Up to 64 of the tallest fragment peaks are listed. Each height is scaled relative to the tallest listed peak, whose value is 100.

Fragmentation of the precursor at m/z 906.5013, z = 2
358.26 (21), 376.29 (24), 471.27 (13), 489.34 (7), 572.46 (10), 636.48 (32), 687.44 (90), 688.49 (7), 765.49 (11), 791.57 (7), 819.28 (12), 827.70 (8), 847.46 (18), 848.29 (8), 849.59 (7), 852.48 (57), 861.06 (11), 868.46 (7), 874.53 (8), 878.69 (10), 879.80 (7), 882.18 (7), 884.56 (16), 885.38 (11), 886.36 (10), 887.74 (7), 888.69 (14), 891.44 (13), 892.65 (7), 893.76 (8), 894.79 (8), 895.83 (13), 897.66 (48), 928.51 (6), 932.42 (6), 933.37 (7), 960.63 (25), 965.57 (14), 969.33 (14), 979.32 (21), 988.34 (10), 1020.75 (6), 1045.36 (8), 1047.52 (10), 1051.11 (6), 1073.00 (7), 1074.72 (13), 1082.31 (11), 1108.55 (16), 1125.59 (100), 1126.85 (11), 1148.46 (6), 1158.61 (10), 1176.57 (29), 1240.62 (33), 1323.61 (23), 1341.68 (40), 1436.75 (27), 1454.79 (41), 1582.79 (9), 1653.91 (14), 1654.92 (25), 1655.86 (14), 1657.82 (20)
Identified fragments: 376.29 [y1], 489.34 [y2], 636.48 [y3], 765.49 [y4], 852.48 [y5], 965.57 [y6], 1125.59 [y7], 1240.62 [y8], 1341.68 [y9], 1454.79 [y10], 358.26 [b1], 471.27 [b2], 572.46 [b3], 687.44 [b4], 847.46 [b5], 960.63 [b6], 1047.52 [b7], 1176.57 [b8], 1323.61 [b9], 1436.75 [b10], 1108.55 [y7-NH3], 1158.61 [b8-H2O], 897.66 [p-H2O²⁺], 688.49 [b4+i], 848.29 [b5+i]
Assignment: [TMT6plex]-QLTDC[Carbamidomethyl]ISEFLK[TMT6plex]
Confidence: high, 99%
Modified residues: a TMT 6/10/11-plex tag on the N-terminus, carbamidomethylation on C5 and a TMT 6/10/11-plex tag on K11; Theoretical neutral mass: 1810.9905 Da; Bonds covered: 10 of 10; Protein: Ubiquitin carboxyl-terminal hydrolase 48 (USP48, Q86UV5)

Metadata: Sample from Homo sapiens. The peptides come from proteins digested with trypsin. How were the spectra acquired? On Orbitrap Fusion Lumos, using CID. Fragment m/z values are accurate only to about 0.5.